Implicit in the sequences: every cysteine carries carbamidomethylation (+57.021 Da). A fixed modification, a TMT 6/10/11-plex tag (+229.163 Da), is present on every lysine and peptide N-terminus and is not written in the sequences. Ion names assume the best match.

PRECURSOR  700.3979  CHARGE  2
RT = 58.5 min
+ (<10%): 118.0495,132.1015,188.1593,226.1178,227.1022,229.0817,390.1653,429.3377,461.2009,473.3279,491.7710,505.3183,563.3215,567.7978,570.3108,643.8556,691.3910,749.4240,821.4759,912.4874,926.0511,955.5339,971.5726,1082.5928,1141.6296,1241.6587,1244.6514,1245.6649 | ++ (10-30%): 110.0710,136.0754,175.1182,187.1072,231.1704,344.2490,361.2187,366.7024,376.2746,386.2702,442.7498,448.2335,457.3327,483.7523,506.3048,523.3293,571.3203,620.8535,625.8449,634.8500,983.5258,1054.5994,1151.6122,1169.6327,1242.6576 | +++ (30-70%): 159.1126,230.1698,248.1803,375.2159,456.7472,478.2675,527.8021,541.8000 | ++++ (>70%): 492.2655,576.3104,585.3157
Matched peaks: {"y1": 132.1015, "y2": 231.1704, "b1": 386.2702, "b2": 523.3293, "b4": 749.4240, "b5": 912.4874, "b5²⁺": 456.7472, "b6": 983.5258, "b6²⁺": 492.2655, "b7": 1082.5928, "b7²⁺": 541.8000, "b8": 1169.6327, "b8²⁺": 585.3157, "b9²⁺": 634.8500, "b2-H2O": 505.3183, "b2-NH3": 506.3048, "b5-NH3²⁺": 448.2335, "b6-NH3²⁺": 483.7523, "b8-H2O": 1151.6122, "b8-H2O²⁺": 576.3104, "b9-H2O²⁺": 625.8449, "a6": 955.5339, "a7": 1054.5994, "a8": 1141.6296, "precursor-H2O²⁺": 691.3910, "VS-CO internal": 159.1126, "VS internal": 187.1072, "PE internal": 227.1022, "PEY internal": 390.1653, "PEYA internal": 461.2009, "immonium H": 110.0710, "immonium Y": 136.0754, "whole tag": 230.1698}
Sequences that fit:
  RHPEYAVSVL: 0.99
PTMs: only the fixed ones; Theoretical neutral mass: 1398.7822 Da; Share of listed intensity explained: 63%; Cleavages seen: 8 of 9; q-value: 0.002; Protein match: Albumin (ALB, P02769); Organism: Bos taurus; Measured neutral mass: 1398.781 Da; Termini: one end was not made by the enzyme

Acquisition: The sample was taken from Bos taurus. Sample details: material: serum; time: 12-24 h after calving; mixed groups: retained placenta and physiologic puerperium samples plus pooled internal standard. The peptides result from digestion with trypsin. These spectra were measured on Q Exactive.